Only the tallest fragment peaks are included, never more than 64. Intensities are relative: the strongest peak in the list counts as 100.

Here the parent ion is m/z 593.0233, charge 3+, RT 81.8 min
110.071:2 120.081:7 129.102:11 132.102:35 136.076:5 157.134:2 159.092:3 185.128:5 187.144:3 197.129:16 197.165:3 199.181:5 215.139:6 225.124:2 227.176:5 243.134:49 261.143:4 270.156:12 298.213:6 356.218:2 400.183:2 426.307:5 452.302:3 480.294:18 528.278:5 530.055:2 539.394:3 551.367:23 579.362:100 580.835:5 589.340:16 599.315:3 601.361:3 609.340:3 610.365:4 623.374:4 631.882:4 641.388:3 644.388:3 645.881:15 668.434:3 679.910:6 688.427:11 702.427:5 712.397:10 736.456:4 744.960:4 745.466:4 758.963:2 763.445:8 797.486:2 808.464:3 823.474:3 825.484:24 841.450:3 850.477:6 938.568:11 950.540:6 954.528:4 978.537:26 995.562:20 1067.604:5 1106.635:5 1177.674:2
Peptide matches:
* [Acetyl]-ARPLVPSSQKALLLEL 0.99
Modified residues: acetylation on the N-terminus
Elemental formula: C81H141N21O23
Calculated monoisotopic mass: 1776.0509 Da
Error: -1.6 ppm
Backbone bonds with an ion: 12 of 15
Species: Homo sapiens
Explained peaks: y1 = 132.102 | y2 = 261.143 | b2 = 270.156 | b4 = 480.294 | b5 = 579.362 | b7 = 763.445 | b8 = 850.477 | b9 = 978.537 | b10 = 1106.635 | b11 = 1177.674 | b11++ = 589.340 | b12++ = 645.881 | b13++ = 702.427 | b14++ = 758.963 | y2-H2O = 243.134 | y3-H2O = 356.218 | a4 = 452.302 | a5 = 551.367 | a9 = 950.540 | internal AL-CO = 157.134 | internal AL = 185.128 | internal VP = 197.129 | internal LL-CO = 199.181 | internal LL = 227.176 | internal ALL = 298.213 | internal PSSQ = 400.183 | internal KALL = 426.307 | internal PSSQK = 528.278 | internal PSSQKA = 599.315

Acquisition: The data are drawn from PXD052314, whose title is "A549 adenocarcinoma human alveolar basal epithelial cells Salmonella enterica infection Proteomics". The study covers Escherichia coli and Homo sapiens. The study asks whether proteasome-derived peptides act as antimicrobial defense peptides and how proteasome composition changes during bacterial infection. A549 lung epithelial cells were infected with Salmonella enterica for 1 or 4 hours in triplicate and analysed by whole-cell shotgun proteomics, peptidomics of proteasome-derived peptides (MAPP) and proteasome pull-down proteomics. Sample conditions: strain: A549; material: cells. Note that the peptides were measured with no protease digestion. The mass spectrometer used was Orbitrap Exploris 480, with HCD as the fragmentation method.